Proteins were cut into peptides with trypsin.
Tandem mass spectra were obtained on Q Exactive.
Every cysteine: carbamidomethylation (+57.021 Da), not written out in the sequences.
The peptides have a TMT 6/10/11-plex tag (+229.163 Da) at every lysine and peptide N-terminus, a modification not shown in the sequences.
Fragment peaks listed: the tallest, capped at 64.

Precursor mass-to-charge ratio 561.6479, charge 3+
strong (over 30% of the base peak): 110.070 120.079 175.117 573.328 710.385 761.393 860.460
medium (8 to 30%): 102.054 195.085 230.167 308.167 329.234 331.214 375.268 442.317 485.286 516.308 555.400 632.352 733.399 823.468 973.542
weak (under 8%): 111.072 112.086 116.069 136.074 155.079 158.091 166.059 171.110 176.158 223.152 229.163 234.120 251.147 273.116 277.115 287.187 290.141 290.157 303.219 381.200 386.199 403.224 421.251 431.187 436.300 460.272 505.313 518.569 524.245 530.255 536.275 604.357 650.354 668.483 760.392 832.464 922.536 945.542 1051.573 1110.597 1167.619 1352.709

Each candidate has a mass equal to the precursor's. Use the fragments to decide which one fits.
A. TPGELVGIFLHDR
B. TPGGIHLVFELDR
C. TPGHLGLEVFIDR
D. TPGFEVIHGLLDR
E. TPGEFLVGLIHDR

Answer: D (TPGFEVIHGLLDR). For the b and y ions, the match counts are 5 for A, 6 for B, 6 for C, 18 for D and 9 for E.

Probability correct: 99%
Assigned peaks: 102.054 -> imm E, 110.070 -> imm H, 112.086 -> imm R-NH3, 120.079 -> imm F, 155.079 -> internal-PG, 158.091 -> y1-NH3, 171.110 -> internal-GL, 175.117 -> y1, 195.085 -> internal-HG, 223.152 -> internal-IH-CO, 230.167 -> tag ion, 251.147 -> internal-IH, 273.116 -> y2-NH3, 277.115 -> internal-FE, 290.141 -> y2, 303.219 -> a1, 308.167 -> internal-IHG, 331.214 -> b1, 386.199 -> y3-NH3, 403.224 -> y3, 421.251 -> internal-IHGL, 431.187 -> internal-PGFE, 485.286 -> b3, 516.308 -> y4, 530.255 -> internal-PGFEV, 573.328 -> y5, 604.357 -> a4, 632.352 -> b4, 710.385 -> y6, 733.399 -> a5, 761.393 -> b5, 823.468 -> y7, 832.464 -> a6, 860.460 -> b6, 922.536 -> y8, 945.542 -> a7, 973.542 -> b7, 1051.573 -> y9, 1110.597 -> b8, 1167.619 -> b9, 1352.709 -> y12